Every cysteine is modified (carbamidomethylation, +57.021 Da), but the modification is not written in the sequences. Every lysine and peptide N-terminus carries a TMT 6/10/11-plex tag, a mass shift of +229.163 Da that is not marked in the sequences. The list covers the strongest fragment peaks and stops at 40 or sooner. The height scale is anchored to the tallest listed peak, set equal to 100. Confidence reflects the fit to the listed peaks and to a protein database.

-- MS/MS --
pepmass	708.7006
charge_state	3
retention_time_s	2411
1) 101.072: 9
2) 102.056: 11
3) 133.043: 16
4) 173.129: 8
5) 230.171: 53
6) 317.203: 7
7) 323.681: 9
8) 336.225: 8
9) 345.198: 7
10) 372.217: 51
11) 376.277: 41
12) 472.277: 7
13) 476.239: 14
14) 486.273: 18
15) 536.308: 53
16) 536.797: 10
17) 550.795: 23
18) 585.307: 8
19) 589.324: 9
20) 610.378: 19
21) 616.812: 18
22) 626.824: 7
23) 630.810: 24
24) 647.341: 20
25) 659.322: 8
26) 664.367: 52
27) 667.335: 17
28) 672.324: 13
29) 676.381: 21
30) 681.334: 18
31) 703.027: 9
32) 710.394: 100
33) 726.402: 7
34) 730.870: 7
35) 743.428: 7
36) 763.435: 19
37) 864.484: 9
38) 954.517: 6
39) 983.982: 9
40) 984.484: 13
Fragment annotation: y1 +K 376.28; y2 +C 536.31; y3 +Q 664.37; y4 +V 763.44; y5 +T 864.48; b4 743.43; b4(2+) 372.22; b6(2+) +VE 486.27; b7(2+) +E 550.80; b8(2+) +C 630.81; b9(2+) +T 681.33; b10(2+) +V 730.87; y3-NH3 647.34; b4-NH3 726.40; b6-NH3 954.52; b9-H2O(2+) 672.32; p-NH3(3+) 703.03; Imm-Q 101.07; Imm-E 102.06; Imm-C(cam) 133.04; tag ion 230.17
Candidate: LREDVEECTVQCK
P(correct): 99%
Molecular formula: C82[13C]8H152N22[15N]2O30S2
Bond coverage: 8 of 12
Source protein: Elastin microfibril interfacer 1a (emilin1a, I3IYD9)
Protein positions: 605-617
Precursor neutral mass: 2123.080 Da
Order not fixed by the main ion series: L1-D4, V5-E6

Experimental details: Organism(s): Oreochromis niloticus niloticus. The enzyme used for digestion was trypsin. Acquired on Q Exactive with HCD.